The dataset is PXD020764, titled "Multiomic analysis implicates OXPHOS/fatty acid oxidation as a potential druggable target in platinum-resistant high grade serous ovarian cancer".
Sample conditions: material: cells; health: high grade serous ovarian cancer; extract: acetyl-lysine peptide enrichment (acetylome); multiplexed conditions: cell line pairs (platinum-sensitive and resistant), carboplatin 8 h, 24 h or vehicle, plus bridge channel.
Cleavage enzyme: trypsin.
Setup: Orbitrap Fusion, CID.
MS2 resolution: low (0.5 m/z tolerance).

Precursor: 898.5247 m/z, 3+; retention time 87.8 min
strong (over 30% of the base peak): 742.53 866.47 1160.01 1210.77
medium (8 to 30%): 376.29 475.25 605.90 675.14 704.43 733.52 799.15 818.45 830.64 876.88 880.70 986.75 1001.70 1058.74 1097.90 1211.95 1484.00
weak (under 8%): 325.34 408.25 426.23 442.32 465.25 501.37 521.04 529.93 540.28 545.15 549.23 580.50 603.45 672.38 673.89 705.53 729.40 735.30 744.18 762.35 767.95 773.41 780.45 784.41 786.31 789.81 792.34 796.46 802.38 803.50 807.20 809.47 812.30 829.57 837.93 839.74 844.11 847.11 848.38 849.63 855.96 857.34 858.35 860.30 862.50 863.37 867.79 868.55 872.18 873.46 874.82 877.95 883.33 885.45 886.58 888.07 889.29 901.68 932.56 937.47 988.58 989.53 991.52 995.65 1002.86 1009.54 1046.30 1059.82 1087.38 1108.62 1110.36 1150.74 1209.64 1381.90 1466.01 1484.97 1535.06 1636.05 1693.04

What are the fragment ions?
{"y1": 376.29, "y2": 475.25, "y3": 603.45, "y4": 704.43, "y7": 1001.70, "y8": 1058.74, "y12": 1484.00, "y12 2+": 742.53, "y13 2+": 799.15, "y18 3+": 675.14, "b5": 672.38, "b6": 729.40, "b7": 830.64, "b8": 901.68, "b10": 1097.90, "b11": 1210.77, "b11 2+": 605.90, "b14": 1535.06, "b15": 1636.05, "b15 2+": 818.45, "b16": 1693.04, "b16 2+": 847.11, "b19 2+": 995.65, "b20 2+": 1046.30, "b21 2+": 1110.36, "y12-H2O 2+": 733.52, "b19-H2O 2+": 986.75, "b22 2+ or y9": 1160.01, "y4 isotope": 705.53, "y7 isotope": 1002.86, "y8 isotope": 1059.82, "b11 isotope": 1211.95, "y12 isotope": 1484.97}

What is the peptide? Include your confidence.
(tmt)-GSLGQGTAPVLPGK(ac)TGPTVTQVK(tmt) - 99%

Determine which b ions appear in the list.
b5, b6, b7, b8, b10, b11, b14, b15, b16, b19, b20 and b21.

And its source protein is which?
Treacle protein (TCOF1, Q13428), residues 733 to 755.

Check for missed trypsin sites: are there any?
Zero.